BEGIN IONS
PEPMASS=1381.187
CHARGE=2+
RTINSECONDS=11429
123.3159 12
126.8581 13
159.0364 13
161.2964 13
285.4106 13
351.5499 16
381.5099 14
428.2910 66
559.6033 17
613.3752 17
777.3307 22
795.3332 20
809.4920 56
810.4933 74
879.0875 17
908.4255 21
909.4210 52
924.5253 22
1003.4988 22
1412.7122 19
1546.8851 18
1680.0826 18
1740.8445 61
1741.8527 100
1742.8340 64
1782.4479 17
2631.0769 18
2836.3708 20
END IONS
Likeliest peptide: TEFTQGMILPTMN[+0.9840]GESVDPVGQPALK
Conf.: 90%
Modified residues: deamidation on N13; Molecular formula: C120H193N29O41S2; Protein: Activator of 90 kDa heat shock protein ATPase homolog 1 (AHSA1, O95433); Location: 157-182; Protein's organism: Homo sapiens; Precursor neutral mass: 2760.359 Da
Assigned peaks: 1741.8527 = y17 isotope, 428.2910 = y4, 1740.8445 = y17, 809.4920 = y8, 924.5253 = y9, 1003.4988 = b9-H2O, 777.3307 = b7-H2O, 908.4255 = b8, 795.3332 = b7, 613.3752 = y6

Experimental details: The sample analysed here came from Homo sapiens. Enzyme: trypsin. For these spectra the fragmentation method was HCD.